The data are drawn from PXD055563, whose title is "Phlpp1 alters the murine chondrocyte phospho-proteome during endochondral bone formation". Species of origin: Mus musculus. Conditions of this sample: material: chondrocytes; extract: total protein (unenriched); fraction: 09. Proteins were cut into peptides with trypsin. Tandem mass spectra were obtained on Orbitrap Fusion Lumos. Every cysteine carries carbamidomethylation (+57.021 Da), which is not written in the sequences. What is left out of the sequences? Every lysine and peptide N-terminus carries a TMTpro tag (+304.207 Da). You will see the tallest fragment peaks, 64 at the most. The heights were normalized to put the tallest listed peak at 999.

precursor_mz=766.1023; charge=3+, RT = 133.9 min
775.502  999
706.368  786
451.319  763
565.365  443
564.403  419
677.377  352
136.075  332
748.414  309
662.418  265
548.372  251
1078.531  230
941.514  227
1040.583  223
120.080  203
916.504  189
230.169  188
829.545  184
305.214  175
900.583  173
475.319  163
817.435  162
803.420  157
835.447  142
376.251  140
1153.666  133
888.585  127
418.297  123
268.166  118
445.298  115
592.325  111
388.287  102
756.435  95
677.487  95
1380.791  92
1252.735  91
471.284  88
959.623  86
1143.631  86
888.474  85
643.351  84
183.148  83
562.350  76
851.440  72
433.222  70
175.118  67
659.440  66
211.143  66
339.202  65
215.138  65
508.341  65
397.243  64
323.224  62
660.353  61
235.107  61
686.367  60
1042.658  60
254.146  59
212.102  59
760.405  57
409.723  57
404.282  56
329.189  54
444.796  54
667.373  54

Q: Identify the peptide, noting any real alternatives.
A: TGENPLQVLVNAIINSGPR, 99%

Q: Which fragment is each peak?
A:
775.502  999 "?"
706.368  786 "b4+"
451.319  763 "?"
565.365  443 "?"
564.403  419 "?"
677.377  352 "?"
136.075  332 "?"
748.414  309 "?"
662.418  265 "?"
548.372  251 "?"
1078.531  230 "?"
941.514  227 "y9+"
1040.583  223 "y10+"
120.080  203 "?"
916.504  189 "b6+"
230.169  188 "?"
829.545  184 "?"
305.214  175 "intact tag"
900.583  173 "?"
475.319  163 "?"
817.435  162 "?"
803.420  157 "b5+"
835.447  142 "?"
376.251  140 "?"
1153.666  133 "y11+"
888.585  127 "?"
418.297  123 "?"
268.166  118 "?"
445.298  115 "?"
592.325  111 "b3+"
388.287  102 "?"
756.435  95 "y7+"
677.487  95 "?"
1380.791  92 "y13+"
1252.735  91 "y12+"
471.284  88 "?"
959.623  86 "?"
1143.631  86 "b8+"
888.474  85 "?"
643.351  84 "y6+"
183.148  83 "?"
562.350  76 "?"
851.440  72 "?"
433.222  70 "?"
175.118  67 "y1+"
659.440  66 "?"
211.143  66 "?"
339.202  65 "PLQ internal"
215.138  65 "?"
508.341  65 "?"
397.243  64 "?"
323.224  62 "?"
660.353  61 "?"
235.107  61 "?"
686.367  60 "?"
1042.658  60 "?"
254.146  59 "?"
212.102  59 "?"
760.405  57 "?"
409.723  57 "?"
404.282  56 "?"
329.189  54 "y3+"
444.796  54 "?"
667.373  54 "?"

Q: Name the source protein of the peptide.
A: Small ribosomal subunit protein uS7 (Rps5, P97461), residues 104 to 122.